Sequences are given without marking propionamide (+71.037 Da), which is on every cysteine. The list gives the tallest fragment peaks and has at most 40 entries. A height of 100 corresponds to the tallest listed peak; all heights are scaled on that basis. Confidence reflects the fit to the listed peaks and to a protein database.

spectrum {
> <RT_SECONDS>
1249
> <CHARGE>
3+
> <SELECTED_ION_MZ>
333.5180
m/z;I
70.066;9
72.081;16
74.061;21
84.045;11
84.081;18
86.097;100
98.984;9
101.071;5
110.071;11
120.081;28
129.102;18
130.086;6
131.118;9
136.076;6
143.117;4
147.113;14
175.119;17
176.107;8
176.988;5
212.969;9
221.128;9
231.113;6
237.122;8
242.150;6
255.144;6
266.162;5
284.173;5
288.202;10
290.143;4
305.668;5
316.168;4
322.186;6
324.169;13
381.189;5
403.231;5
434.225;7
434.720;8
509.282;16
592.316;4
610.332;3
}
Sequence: LQFTPQHK
Confidence: very high
PTMs: none; Chemical formula: C46H71N13O12; Calculated mass: 997.5345 Da; Mass error: -2.3 ppm; Explained intensity: 67%; Bond coverage: 5 of 7; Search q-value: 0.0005; Protein: FERM domain containing kindlin 2 (FERMT2, A0AAA9SXS5); Protein positions: 111-118; Order not shown by the fragments: L1-Q2, P5-Q6
Peak assignments: {"86.097": "imm. L/I", "120.081": "imm. F", "74.061": "y(1) 2+", "84.081": "imm. K-NH3", "129.102": "y(1)-H2O", "509.282": "y(4)", "147.113": "y(1)", "84.045": "imm. Q-NH3", "110.071": "imm. H", "70.066": "imm. P", "434.720": "y(7)-NH3 2+", "434.225": "y(7)-H2O 2+", "255.144": "y(4) 2+", "130.086": "y(1)-NH3", "242.150": "b(2)", "266.162": "y(2)-H2O", "284.173": "y(2)", "101.071": "imm. Q", "305.668": "y(5) 2+", "592.316": "y(5)-H2O", "610.332": "y(5)"}

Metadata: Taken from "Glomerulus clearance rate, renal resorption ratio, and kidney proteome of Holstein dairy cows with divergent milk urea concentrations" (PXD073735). The sample comes from Bos taurus. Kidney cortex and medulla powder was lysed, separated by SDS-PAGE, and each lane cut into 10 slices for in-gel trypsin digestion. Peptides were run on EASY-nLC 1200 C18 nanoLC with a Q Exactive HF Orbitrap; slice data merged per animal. Sample conditions: strain: German Holstein; material: kidney cortex and medulla; medium: total mixed ration, 15% crude protein. Proteolytic enzyme: trypsin. Note that the instrument was Q Exactive HF.